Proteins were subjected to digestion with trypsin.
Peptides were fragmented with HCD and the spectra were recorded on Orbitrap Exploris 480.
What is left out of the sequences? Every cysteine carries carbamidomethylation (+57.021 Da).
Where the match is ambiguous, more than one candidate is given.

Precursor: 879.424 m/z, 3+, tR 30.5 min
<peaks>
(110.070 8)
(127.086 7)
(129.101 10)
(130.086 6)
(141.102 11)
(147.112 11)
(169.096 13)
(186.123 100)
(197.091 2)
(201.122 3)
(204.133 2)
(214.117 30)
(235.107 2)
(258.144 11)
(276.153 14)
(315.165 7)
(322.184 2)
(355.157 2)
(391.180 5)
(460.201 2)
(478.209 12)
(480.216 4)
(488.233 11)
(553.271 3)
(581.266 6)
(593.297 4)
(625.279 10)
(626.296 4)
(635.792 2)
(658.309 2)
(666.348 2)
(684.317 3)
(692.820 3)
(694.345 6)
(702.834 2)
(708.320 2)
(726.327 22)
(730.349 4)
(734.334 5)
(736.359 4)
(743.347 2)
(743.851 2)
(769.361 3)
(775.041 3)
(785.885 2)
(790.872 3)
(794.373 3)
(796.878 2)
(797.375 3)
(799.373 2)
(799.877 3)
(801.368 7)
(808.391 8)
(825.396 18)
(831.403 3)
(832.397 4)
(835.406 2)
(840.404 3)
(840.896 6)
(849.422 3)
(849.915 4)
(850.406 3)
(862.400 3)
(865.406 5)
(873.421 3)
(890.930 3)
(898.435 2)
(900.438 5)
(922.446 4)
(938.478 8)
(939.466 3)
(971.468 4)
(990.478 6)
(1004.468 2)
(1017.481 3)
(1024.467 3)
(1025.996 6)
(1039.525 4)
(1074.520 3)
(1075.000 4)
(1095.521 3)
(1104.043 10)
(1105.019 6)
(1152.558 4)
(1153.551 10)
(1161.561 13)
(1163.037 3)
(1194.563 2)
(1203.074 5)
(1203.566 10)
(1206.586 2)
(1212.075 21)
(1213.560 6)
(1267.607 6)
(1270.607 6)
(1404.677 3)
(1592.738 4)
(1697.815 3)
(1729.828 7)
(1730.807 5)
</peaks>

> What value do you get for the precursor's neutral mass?
With 1.00728 as the proton mass, (m/z − 1.00728) × 3 = 2635.250 Da.

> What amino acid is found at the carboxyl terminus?
K, lysine.

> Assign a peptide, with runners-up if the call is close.
NVTN[Deamidated]GVAHIHSTHNNTIVTFSDEK 99%

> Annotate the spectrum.
- y1, 147.112
- y2, 276.153
- y3, 391.180
- y4, 478.209
- y5, 625.279
- y6, 726.327
- y7, 825.396
- y8, 938.478
- y9, 1039.525
- y11, 1267.607
- y12, 1404.677
- y12^2+, 702.834
- y14, 1592.738
- y14^2+, 796.878
- y15^2+, 865.406
- y17^2+, 990.478
- y18^2+, 1025.996
- y20^2+, 1104.043
- y21^2+, 1161.561
- y22^2+, 1212.075
- y22^3+, 808.391
- b2, 214.117
- b3, 315.165
- b8, 794.373
- b15^2+, 799.373
- y1-H2O, 129.101
- y1-NH3, 130.086
- y2-H2O, 258.144
- y4-H2O, 460.201
- y6-H2O, 708.320
- y6-NH3^2+, 355.157
- y18-NH3^2+, 1017.481
- y20-NH3^2+, 1095.521
- y21-H2O^2+, 1152.558
- y22-H2O^2+, 1203.074
- y22-NH3^2+, 1203.566
- b2-NH3, 197.091
- b16-H2O^2+, 840.896
- a2, 186.123
- p-H2O^3+, 873.421
- int VT, 201.122
- int FS, 235.107
- int AHI, 322.184
- H immonium, 110.070
- y14^2+ 13C, 797.375
- b15^2+ 13C, 799.877